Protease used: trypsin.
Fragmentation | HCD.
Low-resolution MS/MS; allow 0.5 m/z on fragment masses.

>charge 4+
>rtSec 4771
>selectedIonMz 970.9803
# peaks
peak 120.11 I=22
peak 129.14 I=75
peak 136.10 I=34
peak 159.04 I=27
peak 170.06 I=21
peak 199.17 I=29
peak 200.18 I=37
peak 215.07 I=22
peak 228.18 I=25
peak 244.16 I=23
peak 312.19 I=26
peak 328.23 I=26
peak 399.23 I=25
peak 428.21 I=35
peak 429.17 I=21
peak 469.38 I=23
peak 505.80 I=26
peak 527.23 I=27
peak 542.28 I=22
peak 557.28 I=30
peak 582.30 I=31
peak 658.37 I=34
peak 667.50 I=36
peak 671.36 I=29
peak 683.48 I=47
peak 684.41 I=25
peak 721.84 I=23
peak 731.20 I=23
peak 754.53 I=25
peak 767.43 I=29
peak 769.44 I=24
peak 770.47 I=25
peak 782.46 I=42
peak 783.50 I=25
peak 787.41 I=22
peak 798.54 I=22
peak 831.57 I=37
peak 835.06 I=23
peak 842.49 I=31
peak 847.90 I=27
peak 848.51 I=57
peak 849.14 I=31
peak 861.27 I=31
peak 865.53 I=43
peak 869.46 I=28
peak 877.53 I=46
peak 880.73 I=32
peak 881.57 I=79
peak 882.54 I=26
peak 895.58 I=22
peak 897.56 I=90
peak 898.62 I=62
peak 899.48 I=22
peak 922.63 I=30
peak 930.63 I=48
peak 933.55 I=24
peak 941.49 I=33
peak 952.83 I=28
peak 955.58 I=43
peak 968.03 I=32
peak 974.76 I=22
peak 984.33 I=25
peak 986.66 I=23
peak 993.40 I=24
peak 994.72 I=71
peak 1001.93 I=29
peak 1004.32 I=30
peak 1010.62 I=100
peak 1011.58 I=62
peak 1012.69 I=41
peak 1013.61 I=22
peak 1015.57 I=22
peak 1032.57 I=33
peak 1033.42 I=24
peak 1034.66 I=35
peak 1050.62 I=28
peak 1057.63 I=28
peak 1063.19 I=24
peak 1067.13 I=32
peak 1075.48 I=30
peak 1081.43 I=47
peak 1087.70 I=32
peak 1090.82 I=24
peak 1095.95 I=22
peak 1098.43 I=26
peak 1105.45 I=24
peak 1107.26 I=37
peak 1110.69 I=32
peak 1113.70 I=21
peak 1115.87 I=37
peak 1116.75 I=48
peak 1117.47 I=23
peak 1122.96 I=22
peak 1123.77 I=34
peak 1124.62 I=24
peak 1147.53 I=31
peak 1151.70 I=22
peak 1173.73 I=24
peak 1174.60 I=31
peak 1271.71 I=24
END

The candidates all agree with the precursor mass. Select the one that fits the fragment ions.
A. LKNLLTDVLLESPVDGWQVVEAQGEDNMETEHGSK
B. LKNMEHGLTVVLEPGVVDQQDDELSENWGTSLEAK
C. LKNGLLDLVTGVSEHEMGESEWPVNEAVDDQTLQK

(A)

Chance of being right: 99%
Peak assignments: 428.21 [y4+], 557.28 [y5+], 658.37 [y6+], 787.41 [y7+], 1032.57 [y9+], 1147.53 [y10+], 930.63 [y17++], 994.72 [y18++], 1087.70 [y19++], 1115.87 [y20++], 1173.73 [y21++], 1271.71 [y23++], 1067.13 [y29+++], 469.38 [b4+], 683.48 [b6+], 798.54 [b7+], 897.56 [b8+], 1010.62 [b9+], 505.80 [b9++], 1123.77 [b10+], 1110.69 [b20++], 129.14 [y1-H2O+], 328.23 [a3+], 159.04 [imm W], 684.41 [b6+ M+1], 898.62 [b8+ M+1], 1033.42 [y9+ M+1], 1124.62 [b10+ M+1]